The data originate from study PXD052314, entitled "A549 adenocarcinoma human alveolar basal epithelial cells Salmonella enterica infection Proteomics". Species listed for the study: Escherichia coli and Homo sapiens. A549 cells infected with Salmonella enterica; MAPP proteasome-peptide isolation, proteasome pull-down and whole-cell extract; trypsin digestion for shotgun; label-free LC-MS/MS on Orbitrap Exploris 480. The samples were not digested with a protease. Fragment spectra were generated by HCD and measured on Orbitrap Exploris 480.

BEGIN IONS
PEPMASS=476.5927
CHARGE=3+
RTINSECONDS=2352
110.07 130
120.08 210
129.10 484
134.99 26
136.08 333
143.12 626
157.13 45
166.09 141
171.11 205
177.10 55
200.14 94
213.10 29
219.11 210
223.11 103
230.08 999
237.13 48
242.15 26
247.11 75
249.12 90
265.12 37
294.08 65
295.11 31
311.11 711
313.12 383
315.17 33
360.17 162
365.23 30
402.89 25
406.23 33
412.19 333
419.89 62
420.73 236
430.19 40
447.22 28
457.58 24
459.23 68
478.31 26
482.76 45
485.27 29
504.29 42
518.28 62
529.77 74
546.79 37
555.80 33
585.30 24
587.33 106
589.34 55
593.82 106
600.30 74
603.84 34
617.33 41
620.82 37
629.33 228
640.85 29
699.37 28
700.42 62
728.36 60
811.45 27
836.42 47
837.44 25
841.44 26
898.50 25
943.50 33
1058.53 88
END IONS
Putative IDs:
#1 GLAKDDQLKVHGF | 99%
Modifications: none
Formula: C64H102N18O19
Calculated mass: 1426.7569 Da
Explained intensity: 37%
Cleavages seen: 12 of 12
Source protein: Eukaryotic translation initiation factor 1 (EIF1, P41567)
Protein positions: 101-113
Residues the ladder does not order: none
Labelled peaks: {"a2": 143.12, "y11 2+": 629.33, "imm F": 120.08, "b2": 171.11, "y3": 360.17, "y1": 166.09, "imm H": 110.07, "y5": 587.33, "y10 2+": 593.82, "y2": 223.11, "y9": 1058.53, "y9 2+": 529.77, "b6": 600.30, "y4": 459.23, "y11 3+": 419.89, "y6": 700.42, "b7": 728.36, "int(AKDD)": 430.19, "y11-NH3 2+": 620.82, "y7-NH3 2+": 406.23, "y8": 943.50, "int(AKD)": 315.17, "int(KVH)": 365.23, "b5": 485.27, "y7-NH3": 811.45, "int(LKVH)": 478.31, "b3": 242.15, "b8": 841.44, "y10-NH3 2+": 585.30, "y12 3+": 457.58}